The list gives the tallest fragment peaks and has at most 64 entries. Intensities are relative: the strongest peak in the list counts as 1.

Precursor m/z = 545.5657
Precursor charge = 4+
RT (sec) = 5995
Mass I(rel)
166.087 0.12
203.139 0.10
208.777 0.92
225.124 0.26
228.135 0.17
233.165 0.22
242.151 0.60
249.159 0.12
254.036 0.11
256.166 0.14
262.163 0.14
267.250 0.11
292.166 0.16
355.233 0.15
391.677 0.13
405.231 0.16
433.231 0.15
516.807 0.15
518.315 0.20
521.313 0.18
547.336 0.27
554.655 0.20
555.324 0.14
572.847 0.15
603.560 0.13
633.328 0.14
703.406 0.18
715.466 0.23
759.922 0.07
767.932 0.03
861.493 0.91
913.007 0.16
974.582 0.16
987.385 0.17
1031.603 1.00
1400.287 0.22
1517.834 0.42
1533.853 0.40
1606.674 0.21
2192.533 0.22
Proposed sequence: LQIYKQGGFLGLSNIKFRP
P(correct): 0.99
PTMs: none
Chemical formula: C103H163N27O25
Calculated mass: 2178.2313 Da
Bond coverage: 9 of 18
Fragment matches: y9 (1031.603) | y7 (861.493) | b2 (242.151) | y14 (1533.853) | y4 (547.336) | b2-NH3 (225.124) | y15+++ (554.655) | internal NI (228.135) | y8 (974.582) | internal YK (292.166) | y16++ (913.007) | y10++ (572.847) | b3 (355.233)

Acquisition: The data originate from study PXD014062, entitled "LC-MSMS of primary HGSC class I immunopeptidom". Source organism: Homo sapiens. Experimental condition: material: ovarian tumor tissue; clinical group: high-grade serous ovarian carcinoma; extract: MHC class I immunoprecipitated peptides (W6/32). The spectra come from peptides that were not subjected to protease digestion. MS/MS acquired on Q Exactive HF.